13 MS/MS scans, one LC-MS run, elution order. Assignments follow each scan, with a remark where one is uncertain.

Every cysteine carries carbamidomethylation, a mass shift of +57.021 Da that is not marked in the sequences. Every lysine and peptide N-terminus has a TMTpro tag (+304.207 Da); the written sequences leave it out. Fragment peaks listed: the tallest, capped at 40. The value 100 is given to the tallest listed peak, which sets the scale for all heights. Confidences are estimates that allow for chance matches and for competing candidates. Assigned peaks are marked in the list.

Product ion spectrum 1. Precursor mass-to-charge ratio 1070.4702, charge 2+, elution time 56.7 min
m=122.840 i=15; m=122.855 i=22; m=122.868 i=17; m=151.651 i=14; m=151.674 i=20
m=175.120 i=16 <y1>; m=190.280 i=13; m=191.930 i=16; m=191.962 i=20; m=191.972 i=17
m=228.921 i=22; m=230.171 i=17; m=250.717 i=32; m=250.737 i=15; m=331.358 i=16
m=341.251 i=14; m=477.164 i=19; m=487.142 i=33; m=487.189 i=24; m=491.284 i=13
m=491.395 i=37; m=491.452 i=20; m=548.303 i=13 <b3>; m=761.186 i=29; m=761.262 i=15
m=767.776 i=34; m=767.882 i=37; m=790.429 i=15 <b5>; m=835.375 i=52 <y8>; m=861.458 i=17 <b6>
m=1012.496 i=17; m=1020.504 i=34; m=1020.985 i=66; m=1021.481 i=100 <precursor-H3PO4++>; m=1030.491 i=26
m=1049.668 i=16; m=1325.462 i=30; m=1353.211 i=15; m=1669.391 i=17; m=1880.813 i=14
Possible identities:
  AGDELAYNS(ph)PSACASSR	70%
  AGDELAY(ph)NSPSACASSR	15%
Too few site-determining ions to place the modification firmly.
Neutral mass: 2138.926 Da

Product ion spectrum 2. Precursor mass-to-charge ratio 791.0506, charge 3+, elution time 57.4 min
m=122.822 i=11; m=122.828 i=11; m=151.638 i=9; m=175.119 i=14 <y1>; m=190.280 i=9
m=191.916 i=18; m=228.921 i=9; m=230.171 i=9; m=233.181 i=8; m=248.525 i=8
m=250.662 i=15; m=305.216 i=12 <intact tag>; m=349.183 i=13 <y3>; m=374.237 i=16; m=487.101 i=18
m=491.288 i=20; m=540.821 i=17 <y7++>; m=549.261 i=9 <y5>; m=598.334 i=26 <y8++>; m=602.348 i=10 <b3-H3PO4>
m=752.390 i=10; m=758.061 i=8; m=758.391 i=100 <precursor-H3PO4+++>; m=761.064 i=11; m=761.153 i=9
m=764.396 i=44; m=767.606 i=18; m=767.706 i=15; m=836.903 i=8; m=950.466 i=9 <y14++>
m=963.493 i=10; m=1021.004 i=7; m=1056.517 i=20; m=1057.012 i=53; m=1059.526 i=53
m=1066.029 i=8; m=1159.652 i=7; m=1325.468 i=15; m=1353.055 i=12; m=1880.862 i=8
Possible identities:
  S(ph)VEMTEDDKVAESSR	99%
Modifications: phosphorylation on S1
Neutral mass: 2370.130 Da

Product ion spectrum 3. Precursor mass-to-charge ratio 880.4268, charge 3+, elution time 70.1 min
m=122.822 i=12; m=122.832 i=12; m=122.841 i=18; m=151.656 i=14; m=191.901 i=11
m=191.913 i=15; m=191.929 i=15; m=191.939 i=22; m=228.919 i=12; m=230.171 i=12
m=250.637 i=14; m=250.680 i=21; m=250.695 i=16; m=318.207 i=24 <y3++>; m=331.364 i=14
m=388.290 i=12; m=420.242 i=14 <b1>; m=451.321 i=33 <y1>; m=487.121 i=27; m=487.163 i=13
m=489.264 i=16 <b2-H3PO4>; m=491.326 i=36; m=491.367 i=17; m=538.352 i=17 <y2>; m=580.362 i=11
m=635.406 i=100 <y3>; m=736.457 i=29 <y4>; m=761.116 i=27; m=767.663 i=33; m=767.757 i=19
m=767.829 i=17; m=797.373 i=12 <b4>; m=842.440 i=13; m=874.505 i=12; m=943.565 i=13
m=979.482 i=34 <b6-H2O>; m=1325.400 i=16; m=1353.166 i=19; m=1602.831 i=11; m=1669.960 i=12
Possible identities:
  DS(ph)PITVSDSSESNEATPSK	90%
Modifications: phosphorylation on S2
Neutral mass: 2638.259 Da

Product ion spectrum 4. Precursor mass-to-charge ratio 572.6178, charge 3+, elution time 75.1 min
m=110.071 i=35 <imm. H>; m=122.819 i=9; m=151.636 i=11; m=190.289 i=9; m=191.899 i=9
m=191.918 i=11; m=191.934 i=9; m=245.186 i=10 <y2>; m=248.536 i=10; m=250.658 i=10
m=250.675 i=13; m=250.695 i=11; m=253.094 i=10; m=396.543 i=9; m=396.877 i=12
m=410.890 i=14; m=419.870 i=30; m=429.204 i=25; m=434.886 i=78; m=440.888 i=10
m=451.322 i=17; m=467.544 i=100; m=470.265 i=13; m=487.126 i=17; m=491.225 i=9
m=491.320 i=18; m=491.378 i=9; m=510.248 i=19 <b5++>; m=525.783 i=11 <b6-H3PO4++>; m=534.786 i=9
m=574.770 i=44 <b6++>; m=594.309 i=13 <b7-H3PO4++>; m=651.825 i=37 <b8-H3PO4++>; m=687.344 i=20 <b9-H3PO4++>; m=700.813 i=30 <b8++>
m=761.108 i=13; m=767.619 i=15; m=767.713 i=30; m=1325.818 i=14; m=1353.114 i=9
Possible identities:
  YRS(ph)IDEHDAII	98%
Modifications: phosphorylation on S3
Neutral mass: 1714.832 Da

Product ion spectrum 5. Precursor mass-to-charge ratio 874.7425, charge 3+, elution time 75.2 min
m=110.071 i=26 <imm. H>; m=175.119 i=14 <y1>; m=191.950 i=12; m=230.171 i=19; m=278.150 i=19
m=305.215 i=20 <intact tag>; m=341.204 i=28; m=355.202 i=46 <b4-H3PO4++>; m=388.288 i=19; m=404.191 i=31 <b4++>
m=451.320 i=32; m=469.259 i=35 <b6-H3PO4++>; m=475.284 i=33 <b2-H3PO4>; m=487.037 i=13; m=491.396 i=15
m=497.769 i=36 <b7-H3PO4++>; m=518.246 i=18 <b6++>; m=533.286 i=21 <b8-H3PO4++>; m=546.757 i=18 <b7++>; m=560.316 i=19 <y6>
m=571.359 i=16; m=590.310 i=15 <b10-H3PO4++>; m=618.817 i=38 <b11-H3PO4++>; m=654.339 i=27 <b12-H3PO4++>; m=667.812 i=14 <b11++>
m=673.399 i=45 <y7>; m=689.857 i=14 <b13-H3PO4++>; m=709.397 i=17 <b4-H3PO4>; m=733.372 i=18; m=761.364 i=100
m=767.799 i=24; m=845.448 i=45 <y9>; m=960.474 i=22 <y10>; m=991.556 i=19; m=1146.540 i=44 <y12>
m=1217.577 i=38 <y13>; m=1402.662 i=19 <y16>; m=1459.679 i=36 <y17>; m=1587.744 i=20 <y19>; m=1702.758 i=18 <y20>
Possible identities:
  S(ph)TPHLDGAGGGAAGEDGDLGLGSAR	80%
  ST(ph)PHLDGAGGGAAGEDGDLGLGSAR	15%
Too few site-determining ions to place the modification firmly.
Neutral mass: 2621.206 Da

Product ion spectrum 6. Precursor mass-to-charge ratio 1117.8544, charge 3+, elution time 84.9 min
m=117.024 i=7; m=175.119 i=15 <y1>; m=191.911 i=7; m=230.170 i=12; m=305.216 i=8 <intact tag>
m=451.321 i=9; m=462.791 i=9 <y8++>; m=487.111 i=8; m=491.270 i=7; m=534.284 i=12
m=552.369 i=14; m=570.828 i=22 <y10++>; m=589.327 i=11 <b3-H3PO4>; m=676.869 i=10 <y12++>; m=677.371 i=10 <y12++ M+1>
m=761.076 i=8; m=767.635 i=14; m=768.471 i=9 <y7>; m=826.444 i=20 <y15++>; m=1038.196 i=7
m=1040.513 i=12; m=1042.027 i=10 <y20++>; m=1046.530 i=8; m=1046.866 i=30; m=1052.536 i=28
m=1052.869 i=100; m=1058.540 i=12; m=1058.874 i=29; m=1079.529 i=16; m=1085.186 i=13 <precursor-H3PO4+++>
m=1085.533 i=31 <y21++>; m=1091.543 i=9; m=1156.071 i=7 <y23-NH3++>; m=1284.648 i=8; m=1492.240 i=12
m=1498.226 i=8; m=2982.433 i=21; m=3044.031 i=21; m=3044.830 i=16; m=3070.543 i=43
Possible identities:
  TNS(ph)GIS(ph)SASGGSTEPTTPDSERPAQALLR	30%
  TNS(ph)GISS(ph)ASGGSTEPTTPDSERPAQALLR	20%
  T(ph)NSGIS(ph)SASGGSTEPTTPDSERPAQALLR	10%
  TNSGIS(ph)S(ph)ASGGSTEPTTPDSERPAQALLR	10%
Too few site-determining ions to place the modification firmly.
Neutral mass: 3350.541 Da

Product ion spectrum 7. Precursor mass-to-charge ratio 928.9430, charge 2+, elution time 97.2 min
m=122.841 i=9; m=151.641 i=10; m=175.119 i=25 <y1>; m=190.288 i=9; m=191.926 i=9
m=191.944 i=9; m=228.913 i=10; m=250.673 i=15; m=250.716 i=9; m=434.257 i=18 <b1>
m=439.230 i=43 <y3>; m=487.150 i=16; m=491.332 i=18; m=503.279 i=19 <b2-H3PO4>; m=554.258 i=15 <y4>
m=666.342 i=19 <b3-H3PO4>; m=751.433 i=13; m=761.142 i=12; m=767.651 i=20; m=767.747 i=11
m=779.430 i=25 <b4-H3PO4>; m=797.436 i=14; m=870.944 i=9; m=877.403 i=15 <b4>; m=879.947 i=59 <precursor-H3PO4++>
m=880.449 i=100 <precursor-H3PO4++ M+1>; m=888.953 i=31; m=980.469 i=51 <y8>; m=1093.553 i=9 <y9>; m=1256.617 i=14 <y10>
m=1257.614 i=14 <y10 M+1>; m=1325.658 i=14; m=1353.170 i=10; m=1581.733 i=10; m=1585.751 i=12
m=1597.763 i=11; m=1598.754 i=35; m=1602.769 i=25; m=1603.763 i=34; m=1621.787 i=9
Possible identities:
  ES(ph)YIPTVEDTYR	99%
Modifications: phosphorylation on S2
Neutral mass: 1855.871 Da

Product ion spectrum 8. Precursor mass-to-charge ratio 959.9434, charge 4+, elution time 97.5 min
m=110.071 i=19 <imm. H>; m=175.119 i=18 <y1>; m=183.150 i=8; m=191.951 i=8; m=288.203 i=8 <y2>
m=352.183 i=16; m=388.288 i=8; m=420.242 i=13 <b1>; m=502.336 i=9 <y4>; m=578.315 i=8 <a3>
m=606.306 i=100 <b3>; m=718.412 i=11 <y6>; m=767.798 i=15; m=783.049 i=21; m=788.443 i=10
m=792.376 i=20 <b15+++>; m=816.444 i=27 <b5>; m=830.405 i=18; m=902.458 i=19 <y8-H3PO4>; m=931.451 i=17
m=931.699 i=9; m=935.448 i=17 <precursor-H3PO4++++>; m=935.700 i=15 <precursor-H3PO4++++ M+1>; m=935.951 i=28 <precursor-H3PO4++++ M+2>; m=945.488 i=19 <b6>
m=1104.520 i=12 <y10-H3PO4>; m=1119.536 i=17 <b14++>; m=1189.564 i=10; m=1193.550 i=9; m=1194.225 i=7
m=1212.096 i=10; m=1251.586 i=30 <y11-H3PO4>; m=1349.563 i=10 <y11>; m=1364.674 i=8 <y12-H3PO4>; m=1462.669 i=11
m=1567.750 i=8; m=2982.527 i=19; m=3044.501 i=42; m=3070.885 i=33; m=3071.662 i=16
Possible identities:
  DGEPIENEEEDDEKHIFSDDS(ph)SELTIR	95%
Modifications: phosphorylation on S21
Neutral mass: 3835.744 Da

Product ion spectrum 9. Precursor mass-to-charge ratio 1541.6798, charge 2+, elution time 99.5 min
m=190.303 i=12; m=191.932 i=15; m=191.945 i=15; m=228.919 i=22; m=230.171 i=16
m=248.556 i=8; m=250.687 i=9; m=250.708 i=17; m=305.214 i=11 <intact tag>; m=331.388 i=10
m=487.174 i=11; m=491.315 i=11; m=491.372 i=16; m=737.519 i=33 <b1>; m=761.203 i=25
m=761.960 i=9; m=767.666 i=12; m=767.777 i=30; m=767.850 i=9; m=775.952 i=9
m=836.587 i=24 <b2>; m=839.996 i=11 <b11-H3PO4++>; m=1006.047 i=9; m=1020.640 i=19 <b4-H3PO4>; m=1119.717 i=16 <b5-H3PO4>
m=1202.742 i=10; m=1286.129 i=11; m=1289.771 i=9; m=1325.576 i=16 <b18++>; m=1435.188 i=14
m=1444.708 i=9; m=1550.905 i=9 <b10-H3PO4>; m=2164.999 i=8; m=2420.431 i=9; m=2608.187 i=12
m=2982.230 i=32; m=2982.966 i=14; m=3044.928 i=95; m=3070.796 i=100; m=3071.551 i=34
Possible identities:
  KVS(ph)DVTSSGVQS(ph)FDEEEGDANN	85%
Modifications: phosphorylation on S3 and phosphorylation on S12
Neutral mass: 3081.345 Da

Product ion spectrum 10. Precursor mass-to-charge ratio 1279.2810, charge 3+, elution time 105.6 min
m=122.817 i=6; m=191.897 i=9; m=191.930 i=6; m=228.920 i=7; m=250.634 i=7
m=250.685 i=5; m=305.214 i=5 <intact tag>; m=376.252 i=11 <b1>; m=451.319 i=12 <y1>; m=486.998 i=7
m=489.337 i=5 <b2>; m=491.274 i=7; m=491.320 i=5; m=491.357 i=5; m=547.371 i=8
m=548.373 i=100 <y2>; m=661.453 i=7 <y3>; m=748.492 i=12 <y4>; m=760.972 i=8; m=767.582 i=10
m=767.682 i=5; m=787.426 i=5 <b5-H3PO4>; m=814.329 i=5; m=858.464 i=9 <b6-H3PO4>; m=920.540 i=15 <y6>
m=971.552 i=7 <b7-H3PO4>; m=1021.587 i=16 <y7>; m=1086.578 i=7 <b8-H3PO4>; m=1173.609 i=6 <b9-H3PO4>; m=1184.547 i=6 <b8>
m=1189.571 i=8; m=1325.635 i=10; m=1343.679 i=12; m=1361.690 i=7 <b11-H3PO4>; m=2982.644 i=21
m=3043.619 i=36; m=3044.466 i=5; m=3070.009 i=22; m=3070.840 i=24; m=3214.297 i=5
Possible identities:
  AIS(ph)NDALDSSTPGSEGSSPDAQEDVTGDSLPK	90%
Modifications: phosphorylation on S3
Neutral mass: 3834.821 Da

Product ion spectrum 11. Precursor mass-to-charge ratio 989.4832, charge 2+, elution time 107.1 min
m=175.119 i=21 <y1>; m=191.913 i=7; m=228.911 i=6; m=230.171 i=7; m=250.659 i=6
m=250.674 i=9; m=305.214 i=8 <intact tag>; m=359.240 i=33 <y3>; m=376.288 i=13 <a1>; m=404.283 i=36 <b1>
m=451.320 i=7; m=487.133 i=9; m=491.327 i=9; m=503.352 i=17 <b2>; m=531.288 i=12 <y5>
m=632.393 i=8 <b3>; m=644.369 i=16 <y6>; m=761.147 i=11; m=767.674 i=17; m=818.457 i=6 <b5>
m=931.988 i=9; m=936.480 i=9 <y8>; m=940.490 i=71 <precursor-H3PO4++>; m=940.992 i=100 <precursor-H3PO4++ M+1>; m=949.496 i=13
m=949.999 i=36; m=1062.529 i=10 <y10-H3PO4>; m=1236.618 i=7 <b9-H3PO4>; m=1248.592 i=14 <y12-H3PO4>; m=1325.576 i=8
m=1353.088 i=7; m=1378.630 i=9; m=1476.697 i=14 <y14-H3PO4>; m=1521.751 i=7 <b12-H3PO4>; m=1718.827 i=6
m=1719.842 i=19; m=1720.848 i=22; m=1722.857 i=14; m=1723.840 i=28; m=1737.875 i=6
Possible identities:
  VVEGEGS(ph)YELGDLAR	99%
Modifications: phosphorylation on S7
Neutral mass: 1976.952 Da

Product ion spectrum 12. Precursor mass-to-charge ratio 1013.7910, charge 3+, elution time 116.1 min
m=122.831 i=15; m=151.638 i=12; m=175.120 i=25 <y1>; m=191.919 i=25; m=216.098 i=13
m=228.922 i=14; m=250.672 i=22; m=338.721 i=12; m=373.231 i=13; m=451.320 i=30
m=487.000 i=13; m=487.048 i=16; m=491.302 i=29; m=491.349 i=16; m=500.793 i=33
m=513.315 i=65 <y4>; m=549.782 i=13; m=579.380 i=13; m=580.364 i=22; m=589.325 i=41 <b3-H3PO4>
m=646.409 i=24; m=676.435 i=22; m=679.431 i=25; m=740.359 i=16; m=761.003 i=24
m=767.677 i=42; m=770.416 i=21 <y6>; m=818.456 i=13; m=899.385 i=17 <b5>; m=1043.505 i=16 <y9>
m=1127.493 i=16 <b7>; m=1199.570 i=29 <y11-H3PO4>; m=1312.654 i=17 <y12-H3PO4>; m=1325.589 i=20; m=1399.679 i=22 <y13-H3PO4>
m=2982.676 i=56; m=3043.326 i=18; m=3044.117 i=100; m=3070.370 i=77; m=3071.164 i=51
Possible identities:
  TNS(ph)PDLDSQSLSLSS(ph)GTDQEPLQR	50%
  TNS(ph)PDLDSQSLSLS(ph)SGTDQEPLQR	30%
Too few site-determining ions to place the modification firmly.
Neutral mass: 3038.351 Da

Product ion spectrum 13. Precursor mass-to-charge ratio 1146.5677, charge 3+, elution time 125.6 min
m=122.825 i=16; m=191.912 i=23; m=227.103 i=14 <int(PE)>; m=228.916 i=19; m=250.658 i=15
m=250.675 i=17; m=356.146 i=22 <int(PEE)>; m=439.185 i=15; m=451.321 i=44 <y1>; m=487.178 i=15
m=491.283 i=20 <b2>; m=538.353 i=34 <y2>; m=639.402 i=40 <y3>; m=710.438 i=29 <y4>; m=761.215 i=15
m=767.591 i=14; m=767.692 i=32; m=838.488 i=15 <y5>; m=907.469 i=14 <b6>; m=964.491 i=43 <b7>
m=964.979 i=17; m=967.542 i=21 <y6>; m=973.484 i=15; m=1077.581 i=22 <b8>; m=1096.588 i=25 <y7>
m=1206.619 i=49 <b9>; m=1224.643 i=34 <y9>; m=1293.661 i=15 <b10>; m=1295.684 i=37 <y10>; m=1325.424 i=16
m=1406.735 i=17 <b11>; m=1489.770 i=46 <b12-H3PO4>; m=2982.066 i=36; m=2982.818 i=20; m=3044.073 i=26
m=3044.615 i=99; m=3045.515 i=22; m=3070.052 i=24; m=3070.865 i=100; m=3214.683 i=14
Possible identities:
  GELSDTGIESLT(ph)PEETVAGAEEQATSK	90%
  GELSDTGIESLTPEET(ph)VAGAEEQATSK	10%
Too few site-determining ions to place the modification firmly.
Modifications: phosphorylation on T12
Neutral mass: 3436.681 Da

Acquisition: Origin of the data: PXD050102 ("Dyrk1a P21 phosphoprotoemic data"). The sample material stems from Mus musculus. Proteolytic enzyme: trypsin. The mass spectrometer used was Orbitrap Fusion, with HCD as the fragmentation method.